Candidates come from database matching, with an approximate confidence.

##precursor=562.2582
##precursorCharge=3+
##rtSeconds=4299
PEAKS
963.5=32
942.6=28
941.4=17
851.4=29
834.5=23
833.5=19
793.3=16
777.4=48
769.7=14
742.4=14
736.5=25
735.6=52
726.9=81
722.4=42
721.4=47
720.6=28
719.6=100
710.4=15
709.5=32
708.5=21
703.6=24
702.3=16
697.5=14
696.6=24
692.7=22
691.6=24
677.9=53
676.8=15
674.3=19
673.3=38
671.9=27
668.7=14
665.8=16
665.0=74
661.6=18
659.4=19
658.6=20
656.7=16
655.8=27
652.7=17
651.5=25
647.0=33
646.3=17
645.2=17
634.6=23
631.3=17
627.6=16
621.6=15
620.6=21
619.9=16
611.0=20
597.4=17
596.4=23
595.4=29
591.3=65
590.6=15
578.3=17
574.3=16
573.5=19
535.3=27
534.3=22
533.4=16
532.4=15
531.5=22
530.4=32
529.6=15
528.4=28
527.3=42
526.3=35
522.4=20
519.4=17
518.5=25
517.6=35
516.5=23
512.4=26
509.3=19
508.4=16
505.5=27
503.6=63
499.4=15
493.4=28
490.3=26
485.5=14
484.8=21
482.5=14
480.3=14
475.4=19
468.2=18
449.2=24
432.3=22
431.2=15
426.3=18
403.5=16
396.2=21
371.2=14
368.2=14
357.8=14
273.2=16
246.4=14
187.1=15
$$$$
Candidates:
1. DVC(cam)AQFLEMTDDKL	confident
Mods: carbamidomethylation on C3
Monoisotopic mass: 1683.7484 Da
Bonds covered: 8 of 13
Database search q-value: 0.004
Precursor neutral mass: 1683.753 Da
Order not shown by the fragments: D1-V2, C3-A4, Q5-F6, D11-K13
Fragment matches: y7++ at 426.3; b8++ at 482.5; y4 at 490.3; y5 at 591.3; y10++ at 620.6; b11-H2O++ or y11-H2O++ at 647.0; b11++ or y11++ at 655.8; b6 at 721.4; y6 at 722.4; y12++ at 735.6; b13++ at 777.4; y7 at 851.4; b8 at 963.5

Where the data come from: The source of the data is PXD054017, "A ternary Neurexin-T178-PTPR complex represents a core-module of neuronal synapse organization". Species in the dataset: Mus musculus and Rattus norvegicus. Experimental condition: material: brain membrane fraction; treatment: affinity purification with anti-NRX1-3; method: Orbitrap Elite, CID top10. Cleavage enzyme: trypsin. Peptides were fragmented with CID. Expect fragment mass errors of up to 0.5 m/z.